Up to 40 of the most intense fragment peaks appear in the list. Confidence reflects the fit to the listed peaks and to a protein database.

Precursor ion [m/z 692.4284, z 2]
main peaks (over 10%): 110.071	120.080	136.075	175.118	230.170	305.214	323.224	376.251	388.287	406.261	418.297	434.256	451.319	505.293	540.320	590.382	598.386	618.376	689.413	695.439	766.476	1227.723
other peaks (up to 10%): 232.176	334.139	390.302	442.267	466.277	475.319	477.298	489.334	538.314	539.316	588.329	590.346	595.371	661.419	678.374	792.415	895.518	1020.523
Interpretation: (tmtpro)-EALAPFK(tmtpro) (confidence 0.99)
Modified residues: a TMTpro tag on the N-terminus and a TMTpro tag on K7
Precursor error: +0.3 ppm
Backbone bonds with an ion: 6 of 6
Protein: Protein MON2 homolog (Mon2, Q80TL7)
Taxon: Mus musculus
Identified fragments: y1 at 451.319 | y2 at 598.386 | y3 at 695.439 | y4 at 766.476 | b1 at 434.256 | b2 at 505.293 | b3 at 618.376 | b4 at 689.413 | a1 at 406.261 | a2 at 477.298 | a3 at 590.382 | a4 at 661.419 | immonium F at 120.080 | tag ion at 305.214

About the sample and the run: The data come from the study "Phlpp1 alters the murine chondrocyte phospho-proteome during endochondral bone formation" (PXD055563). Biological source: Mus musculus. Experimental condition: material: chondrocytes; extract: total protein (unenriched); fraction: 11. For digestion, trypsin was used. Acquisition instrument: Orbitrap Fusion Lumos.